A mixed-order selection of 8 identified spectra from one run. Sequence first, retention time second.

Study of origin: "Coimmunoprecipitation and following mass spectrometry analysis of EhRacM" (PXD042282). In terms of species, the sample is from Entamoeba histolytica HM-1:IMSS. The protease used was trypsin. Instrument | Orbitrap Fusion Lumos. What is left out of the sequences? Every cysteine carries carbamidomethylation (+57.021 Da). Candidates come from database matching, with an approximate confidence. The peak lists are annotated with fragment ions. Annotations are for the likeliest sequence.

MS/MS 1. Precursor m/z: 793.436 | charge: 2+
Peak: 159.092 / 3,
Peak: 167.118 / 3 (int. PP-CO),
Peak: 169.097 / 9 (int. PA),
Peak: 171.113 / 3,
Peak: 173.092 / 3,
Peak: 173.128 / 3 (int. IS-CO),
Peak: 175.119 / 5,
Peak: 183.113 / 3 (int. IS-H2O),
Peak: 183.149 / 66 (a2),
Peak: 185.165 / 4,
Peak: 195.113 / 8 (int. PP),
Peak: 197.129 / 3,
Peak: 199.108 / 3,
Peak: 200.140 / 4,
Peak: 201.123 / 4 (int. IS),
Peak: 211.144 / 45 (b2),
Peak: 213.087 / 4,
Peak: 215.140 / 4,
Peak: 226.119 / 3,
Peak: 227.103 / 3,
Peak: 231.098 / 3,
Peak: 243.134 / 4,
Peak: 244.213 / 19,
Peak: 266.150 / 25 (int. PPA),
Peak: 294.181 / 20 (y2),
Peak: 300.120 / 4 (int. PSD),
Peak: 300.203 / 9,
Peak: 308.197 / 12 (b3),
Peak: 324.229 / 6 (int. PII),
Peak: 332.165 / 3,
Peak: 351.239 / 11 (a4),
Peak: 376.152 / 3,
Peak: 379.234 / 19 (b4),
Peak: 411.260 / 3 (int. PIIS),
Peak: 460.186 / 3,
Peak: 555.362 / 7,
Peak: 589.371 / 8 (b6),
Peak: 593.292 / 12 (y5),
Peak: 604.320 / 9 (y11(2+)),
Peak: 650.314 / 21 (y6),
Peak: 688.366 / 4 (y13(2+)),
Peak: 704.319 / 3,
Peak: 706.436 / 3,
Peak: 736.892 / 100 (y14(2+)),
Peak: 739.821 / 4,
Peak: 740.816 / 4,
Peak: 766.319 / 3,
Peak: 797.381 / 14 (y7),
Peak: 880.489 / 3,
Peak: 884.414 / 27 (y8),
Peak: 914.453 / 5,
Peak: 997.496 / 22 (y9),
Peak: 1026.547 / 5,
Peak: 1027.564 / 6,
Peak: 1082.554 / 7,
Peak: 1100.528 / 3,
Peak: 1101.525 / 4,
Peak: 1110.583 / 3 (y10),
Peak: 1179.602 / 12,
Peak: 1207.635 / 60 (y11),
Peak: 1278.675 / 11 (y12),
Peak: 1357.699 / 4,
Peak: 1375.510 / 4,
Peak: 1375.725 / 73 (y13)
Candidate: LPPAPIISFGPSDFK (confidence 0.99)
tR = 79.1 min

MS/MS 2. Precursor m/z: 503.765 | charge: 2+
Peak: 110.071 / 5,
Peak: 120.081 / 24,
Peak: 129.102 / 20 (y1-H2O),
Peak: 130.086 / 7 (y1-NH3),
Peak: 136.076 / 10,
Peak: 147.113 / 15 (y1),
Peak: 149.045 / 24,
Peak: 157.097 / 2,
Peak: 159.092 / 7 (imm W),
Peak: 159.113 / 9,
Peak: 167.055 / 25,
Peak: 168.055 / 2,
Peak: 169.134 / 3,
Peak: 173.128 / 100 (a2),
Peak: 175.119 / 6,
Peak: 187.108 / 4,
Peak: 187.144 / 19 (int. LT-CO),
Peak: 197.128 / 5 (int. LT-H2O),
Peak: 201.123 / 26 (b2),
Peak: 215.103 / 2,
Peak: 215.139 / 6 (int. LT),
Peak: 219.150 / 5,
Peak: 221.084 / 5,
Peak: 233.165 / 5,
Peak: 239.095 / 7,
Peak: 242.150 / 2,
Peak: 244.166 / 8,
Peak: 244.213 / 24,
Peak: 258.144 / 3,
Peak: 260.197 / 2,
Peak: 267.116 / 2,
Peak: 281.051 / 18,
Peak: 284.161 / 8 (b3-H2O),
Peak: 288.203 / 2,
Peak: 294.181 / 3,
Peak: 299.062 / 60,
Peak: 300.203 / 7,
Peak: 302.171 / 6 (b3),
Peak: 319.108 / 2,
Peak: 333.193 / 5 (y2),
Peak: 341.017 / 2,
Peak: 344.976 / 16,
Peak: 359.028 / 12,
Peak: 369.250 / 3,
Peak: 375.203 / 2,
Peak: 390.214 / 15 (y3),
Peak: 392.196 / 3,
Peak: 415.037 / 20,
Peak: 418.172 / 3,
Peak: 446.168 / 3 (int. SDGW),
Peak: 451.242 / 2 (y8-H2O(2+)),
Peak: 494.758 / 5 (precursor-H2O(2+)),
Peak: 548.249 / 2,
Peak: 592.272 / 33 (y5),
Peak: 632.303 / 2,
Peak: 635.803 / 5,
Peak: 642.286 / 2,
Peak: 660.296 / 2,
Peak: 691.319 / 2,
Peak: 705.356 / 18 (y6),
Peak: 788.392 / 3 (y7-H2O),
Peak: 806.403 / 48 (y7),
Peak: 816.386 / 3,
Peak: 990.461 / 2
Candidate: SLTISDGWK (confidence 0.99)
tR = 55.9 min

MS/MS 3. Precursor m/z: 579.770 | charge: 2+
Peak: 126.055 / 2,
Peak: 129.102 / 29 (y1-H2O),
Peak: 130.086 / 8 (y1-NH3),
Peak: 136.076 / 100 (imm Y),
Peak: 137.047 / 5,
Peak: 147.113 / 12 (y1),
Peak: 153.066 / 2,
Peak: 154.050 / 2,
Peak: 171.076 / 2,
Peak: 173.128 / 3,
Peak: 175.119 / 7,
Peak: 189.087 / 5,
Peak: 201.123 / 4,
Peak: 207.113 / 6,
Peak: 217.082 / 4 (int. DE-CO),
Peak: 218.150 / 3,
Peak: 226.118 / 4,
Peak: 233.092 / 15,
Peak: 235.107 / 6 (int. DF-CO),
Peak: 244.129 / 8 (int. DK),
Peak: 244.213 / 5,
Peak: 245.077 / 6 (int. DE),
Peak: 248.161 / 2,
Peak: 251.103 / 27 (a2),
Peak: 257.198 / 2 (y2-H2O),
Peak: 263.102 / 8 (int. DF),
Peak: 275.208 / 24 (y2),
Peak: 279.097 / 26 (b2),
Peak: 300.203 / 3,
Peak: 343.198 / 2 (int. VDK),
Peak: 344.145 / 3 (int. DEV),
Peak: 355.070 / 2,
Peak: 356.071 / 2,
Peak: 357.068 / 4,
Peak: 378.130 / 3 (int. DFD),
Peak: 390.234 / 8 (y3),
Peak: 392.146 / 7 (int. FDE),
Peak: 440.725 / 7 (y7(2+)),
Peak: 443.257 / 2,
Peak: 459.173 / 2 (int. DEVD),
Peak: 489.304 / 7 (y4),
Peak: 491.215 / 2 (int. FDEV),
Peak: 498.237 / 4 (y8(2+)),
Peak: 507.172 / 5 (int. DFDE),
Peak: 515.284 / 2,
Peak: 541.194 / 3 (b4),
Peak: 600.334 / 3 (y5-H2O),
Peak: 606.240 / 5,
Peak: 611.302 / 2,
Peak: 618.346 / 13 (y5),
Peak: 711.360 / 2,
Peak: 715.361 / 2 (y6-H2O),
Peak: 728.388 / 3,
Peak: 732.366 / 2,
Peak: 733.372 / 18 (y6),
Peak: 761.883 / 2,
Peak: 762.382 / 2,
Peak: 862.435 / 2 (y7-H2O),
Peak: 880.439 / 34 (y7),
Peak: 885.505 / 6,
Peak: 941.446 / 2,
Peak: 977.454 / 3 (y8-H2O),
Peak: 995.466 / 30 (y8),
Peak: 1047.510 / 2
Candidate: YDFDEVDKK (confidence 0.99)
tR = 40.2 min

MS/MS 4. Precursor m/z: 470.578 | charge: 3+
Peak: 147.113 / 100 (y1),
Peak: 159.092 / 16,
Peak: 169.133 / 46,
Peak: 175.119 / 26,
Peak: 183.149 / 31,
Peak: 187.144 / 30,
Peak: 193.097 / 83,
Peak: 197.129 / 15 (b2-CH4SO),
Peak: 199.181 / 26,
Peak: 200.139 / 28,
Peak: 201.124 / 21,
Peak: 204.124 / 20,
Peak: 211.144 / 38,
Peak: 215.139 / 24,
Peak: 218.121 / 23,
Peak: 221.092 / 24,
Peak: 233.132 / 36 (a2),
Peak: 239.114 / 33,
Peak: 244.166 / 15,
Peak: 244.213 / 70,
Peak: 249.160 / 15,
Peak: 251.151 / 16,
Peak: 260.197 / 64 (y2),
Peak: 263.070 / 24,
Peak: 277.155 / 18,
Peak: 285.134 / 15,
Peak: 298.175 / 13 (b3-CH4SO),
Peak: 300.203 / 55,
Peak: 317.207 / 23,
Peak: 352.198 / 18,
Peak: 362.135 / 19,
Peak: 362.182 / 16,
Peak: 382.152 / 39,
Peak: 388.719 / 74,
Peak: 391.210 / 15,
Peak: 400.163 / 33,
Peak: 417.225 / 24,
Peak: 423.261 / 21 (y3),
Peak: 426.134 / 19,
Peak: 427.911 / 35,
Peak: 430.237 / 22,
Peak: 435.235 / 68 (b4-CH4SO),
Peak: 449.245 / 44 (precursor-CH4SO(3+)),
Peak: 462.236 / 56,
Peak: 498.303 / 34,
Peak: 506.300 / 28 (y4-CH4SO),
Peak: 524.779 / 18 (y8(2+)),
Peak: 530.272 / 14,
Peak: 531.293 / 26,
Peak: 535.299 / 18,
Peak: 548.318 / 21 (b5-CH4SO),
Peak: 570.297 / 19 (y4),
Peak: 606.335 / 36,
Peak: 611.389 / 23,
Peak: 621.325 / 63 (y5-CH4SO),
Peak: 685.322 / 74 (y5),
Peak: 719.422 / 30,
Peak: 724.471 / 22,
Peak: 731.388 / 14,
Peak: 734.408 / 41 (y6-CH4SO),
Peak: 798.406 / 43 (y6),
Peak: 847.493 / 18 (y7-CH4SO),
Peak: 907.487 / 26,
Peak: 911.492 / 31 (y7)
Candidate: M(+15.99)ITHLIDM(+15.99)YIK (confidence 0.99)
tR = 62.1 min

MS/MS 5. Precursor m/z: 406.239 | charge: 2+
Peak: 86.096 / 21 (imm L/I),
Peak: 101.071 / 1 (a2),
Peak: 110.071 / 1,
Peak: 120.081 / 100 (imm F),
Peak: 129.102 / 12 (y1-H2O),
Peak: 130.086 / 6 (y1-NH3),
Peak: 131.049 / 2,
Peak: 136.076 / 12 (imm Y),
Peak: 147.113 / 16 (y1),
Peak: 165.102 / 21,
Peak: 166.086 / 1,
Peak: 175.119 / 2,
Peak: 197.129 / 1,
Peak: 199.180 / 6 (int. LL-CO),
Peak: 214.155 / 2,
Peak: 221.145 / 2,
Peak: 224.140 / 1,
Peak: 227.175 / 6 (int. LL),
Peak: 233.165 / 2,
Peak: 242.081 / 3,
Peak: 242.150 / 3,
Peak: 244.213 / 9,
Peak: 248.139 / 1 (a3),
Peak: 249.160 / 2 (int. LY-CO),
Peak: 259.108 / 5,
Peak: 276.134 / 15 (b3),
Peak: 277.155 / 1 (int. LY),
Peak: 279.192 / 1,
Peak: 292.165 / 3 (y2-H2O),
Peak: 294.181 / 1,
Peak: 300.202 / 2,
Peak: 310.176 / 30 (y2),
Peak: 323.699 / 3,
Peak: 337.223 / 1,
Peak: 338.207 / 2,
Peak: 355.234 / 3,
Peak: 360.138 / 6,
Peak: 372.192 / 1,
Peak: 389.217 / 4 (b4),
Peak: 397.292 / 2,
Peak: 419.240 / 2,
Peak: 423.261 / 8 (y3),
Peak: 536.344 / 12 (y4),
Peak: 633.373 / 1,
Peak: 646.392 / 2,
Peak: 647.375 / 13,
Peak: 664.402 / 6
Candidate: GAFLLYK (confidence 0.95)
tR = 53.5 min

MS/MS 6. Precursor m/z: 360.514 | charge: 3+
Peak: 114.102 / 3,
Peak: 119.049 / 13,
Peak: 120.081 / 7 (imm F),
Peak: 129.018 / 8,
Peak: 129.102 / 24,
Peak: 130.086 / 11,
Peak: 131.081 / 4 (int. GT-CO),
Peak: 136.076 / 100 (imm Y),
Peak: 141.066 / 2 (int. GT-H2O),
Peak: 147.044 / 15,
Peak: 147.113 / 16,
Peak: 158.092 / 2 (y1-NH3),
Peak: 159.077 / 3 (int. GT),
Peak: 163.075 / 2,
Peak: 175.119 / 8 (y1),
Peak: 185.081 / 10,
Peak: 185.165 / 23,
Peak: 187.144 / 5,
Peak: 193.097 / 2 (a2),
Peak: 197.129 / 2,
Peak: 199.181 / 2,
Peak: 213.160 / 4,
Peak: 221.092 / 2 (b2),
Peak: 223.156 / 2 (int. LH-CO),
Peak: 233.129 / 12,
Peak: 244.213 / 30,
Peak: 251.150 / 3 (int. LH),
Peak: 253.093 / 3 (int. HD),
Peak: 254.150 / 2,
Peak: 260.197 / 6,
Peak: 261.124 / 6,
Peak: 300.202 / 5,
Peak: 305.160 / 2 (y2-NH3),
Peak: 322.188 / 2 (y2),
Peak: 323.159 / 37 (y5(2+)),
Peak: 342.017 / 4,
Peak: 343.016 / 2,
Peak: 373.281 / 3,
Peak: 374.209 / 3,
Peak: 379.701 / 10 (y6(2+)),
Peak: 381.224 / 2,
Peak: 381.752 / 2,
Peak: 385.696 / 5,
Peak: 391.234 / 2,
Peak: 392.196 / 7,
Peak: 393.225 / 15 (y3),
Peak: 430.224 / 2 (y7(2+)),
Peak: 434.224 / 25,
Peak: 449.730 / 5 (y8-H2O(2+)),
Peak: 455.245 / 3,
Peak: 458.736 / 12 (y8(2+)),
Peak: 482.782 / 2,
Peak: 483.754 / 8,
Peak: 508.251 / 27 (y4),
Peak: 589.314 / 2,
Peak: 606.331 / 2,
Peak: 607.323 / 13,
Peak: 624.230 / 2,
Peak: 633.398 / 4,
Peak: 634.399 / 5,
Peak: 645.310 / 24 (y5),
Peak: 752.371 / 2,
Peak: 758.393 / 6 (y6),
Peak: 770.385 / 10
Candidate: YGTLHDAFR (confidence 0.99)
tR = 41.7 min

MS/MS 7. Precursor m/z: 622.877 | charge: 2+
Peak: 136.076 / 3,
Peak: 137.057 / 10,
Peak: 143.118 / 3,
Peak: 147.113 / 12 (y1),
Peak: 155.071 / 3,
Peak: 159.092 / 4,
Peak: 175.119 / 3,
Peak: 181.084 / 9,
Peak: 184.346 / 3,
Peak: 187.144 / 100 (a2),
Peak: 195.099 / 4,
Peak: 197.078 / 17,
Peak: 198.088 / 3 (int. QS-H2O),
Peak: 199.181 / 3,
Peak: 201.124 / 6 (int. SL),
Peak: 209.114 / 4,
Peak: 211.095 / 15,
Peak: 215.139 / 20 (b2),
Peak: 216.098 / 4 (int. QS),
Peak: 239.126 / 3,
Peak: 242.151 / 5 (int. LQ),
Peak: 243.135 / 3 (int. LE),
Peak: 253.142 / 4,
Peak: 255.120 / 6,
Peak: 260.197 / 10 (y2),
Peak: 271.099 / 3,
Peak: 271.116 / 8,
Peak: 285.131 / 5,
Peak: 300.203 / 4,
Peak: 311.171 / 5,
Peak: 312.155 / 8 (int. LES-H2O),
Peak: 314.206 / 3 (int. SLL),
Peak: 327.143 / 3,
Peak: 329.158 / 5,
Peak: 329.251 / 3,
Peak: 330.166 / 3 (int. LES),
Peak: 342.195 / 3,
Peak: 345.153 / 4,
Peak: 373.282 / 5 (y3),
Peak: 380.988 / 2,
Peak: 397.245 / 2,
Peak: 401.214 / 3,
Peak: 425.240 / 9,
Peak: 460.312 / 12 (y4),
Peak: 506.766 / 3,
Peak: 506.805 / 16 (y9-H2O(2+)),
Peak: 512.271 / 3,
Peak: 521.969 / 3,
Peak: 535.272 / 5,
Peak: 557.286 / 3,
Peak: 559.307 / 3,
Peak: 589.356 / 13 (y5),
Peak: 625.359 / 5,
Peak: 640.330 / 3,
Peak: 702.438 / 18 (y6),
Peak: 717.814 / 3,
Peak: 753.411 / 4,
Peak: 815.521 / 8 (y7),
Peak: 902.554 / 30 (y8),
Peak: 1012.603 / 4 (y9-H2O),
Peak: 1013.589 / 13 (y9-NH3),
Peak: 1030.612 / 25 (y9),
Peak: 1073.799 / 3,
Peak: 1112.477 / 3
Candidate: TLQSLLESIIK (confidence 0.99)
tR = 89.0 min

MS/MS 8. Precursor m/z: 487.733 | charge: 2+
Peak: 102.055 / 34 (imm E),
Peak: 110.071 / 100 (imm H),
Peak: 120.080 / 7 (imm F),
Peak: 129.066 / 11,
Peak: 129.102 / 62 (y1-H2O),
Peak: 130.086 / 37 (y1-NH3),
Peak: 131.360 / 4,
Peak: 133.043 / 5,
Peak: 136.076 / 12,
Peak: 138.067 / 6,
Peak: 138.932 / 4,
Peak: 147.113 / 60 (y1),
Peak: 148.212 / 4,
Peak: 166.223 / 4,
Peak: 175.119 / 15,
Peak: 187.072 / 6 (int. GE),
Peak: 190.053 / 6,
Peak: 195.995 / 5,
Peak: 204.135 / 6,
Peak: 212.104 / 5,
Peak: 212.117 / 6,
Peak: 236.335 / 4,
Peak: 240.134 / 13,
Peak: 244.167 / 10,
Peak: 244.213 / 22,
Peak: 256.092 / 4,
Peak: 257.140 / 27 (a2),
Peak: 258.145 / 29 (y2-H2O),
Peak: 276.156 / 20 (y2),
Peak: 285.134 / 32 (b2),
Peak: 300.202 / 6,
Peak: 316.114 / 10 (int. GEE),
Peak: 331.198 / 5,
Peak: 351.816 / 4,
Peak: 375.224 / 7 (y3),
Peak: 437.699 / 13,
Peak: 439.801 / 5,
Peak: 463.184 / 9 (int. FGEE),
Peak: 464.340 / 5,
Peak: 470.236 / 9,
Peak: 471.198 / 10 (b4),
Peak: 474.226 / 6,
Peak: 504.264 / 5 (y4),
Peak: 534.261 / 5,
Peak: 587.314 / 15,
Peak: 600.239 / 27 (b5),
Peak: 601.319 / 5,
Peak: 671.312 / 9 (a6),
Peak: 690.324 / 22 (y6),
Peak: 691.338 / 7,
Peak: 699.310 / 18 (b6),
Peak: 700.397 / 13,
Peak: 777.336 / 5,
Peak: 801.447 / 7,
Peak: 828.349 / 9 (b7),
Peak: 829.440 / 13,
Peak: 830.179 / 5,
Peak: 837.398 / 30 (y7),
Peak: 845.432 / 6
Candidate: HFGEEVEK (confidence 0.99)
tR = 25.5 min